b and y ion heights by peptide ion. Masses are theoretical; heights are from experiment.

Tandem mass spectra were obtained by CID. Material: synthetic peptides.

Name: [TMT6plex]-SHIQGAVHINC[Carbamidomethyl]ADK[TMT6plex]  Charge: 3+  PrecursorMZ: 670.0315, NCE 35
[246.155, 1] y2++
[317.202, 2] b1+
[348.206, 4] b4++
[376.276, 52] y1+
[412.235, 35] b6++
[454.261, 9] b2+
[461.769, 26] b7++
[475.252, 4] y6++
[491.303, 15] y2+
[530.298, 100] b8++
[543.782, 42] y7++
[562.340, 19] y3+
[567.345, 10] b3+
[586.841, 52] b9++
[593.316, 6] y8++
[643.862, 59] b10++
[657.345, 10] y10++
[695.404, 7] b4+
[722.370, 31] y4+
[723.877, 16] b11++
[752.425, 3] b5+
[759.396, 9] b12++
[777.917, 4] y12++
[816.909, 37] b13++
[823.462, 21] b6+
[836.413, 90] y5+
[846.446, 6] y13++
[922.531, 53] b7+
[949.497, 35] y6+
[1059.590, 6] b8+
[1086.556, 8] y7+
[1172.674, 1] b9+
[1185.625, 2] y8+

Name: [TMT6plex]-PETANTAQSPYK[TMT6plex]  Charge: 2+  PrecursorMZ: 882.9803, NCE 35
[376.276, 34] y1+
[456.266, 34] b2+
[539.339, 13] y2+
[557.313, 23] b3+
[628.350, 23] b4+
[636.392, 100] y3+
[723.424, 69] y4+
[742.393, 32] b5+
[843.441, 29] b6+
[851.482, 28] y5+
[914.478, 29] b7+
[922.520, 31] y6+
[1023.567, 21] y7+
[1042.537, 57] b8+
[1129.569, 47] b9+
[1137.610, 30] y8+
[1208.647, 20] y9+
[1226.621, 2] b10+
[1309.695, 25] y10+
[1389.685, 14] b11+
[1438.738, 3] y11+

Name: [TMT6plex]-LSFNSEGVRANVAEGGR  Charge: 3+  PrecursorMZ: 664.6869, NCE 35
[289.162, 22] y3+
[343.254, 7] b1+
[418.204, 3] y4+
[430.286, 6] b2+
[465.249, 1] y9++
[489.242, 11] y5+
[514.783, 1] y10++
[543.294, 62] y11++
[577.355, 4] b3+
[588.310, 6] y6+
[607.815, 3] y12++
[610.335, 18] b9++
[645.854, 7] b10++
[651.331, 8] y13++
[691.398, 9] b4+
[702.353, 12] y7+
[708.353, 4] y14++
[752.409, 19] b12++
[773.390, 15] y8+
[778.430, 4] b5+
[781.887, 10] y15++
[787.928, 25] b13++
[825.403, 32] y16++
[852.449, 100] b14++
[880.960, 8] b15++
[907.472, 31] b6+
[909.471, 29] b16++
[964.494, 8] b7+
[1063.562, 3] b8+